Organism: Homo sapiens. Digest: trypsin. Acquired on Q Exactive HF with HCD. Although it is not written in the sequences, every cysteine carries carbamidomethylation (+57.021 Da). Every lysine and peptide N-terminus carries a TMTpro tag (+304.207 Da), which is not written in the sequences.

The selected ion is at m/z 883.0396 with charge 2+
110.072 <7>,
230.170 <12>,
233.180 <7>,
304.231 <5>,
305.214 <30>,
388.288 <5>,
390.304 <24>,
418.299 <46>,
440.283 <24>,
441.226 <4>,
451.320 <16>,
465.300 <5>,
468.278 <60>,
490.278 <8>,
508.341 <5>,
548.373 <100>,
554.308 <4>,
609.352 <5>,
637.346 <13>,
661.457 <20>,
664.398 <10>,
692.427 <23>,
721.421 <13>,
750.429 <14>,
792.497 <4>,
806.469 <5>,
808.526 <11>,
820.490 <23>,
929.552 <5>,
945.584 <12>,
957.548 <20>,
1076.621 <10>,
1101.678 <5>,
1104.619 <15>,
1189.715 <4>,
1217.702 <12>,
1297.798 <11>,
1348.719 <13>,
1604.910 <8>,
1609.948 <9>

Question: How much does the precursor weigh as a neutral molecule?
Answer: 1764.065 Da, from (m/z − 1.00728) × 2.

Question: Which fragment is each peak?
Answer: 110.07: immonium H, 305.21: tag ion, 440.28: a1, 441.23: internal GVHF, 451.32: y1, 468.28: b1, 490.28: internal PVGVH, 548.37: y2, 609.35: b8(2+), 637.35: internal PVGVHF, 661.46: y3, 664.40: b3, 721.42: b4, 792.50: a5, 808.53: y4, 820.49: b5, 929.55: a6, 945.58: y5, 957.55: b6, 1076.62: a7, 1101.68: y7, 1104.62: b7, 1217.70: b8, 1297.80: y9

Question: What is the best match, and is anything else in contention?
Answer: YPVGVHFLPK, near certain

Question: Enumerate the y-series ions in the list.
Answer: y1, y2, y3, y4, y5, y7 and y9.

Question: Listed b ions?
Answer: b1, b3, b4, b5, b6, b7 and b8.